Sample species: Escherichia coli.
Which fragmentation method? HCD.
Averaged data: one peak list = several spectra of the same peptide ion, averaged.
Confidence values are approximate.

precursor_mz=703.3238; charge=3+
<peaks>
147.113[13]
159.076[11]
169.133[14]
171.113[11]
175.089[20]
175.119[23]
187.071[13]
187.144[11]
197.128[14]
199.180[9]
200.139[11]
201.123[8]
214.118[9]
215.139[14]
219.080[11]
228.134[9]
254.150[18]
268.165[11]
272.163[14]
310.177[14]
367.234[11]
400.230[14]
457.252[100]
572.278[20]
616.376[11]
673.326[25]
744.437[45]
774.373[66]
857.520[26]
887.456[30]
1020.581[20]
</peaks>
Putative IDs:
  DAMSC[Carbamidomethyl]MGAAVNIITTDGPAGR | 90%
Molecular formula: C84H142N26O31S3
Backbone bonds with an ion: 8 of 20
Source protein: FMN reductase (NADH) RutF (rutF, P75893)
Protein positions: 11-31
Species: Escherichia coli
Order not fixed by the main ion series: D1-A2, M3-I12, P18-G20
Identified fragments: 159.08: a2, 171.11: internal AV, 175.12: y1, 187.07: b2, 187.14: internal IT-CO, 197.13: internal IT-H2O, 200.14: internal NI-CO, 214.12: internal VN, 215.14: internal IT, 219.08: internal MS, 228.13: internal NI, 400.23: y4, 457.25: y5, 572.28: y6, 673.33: y7, 774.37: y8, 887.46: y9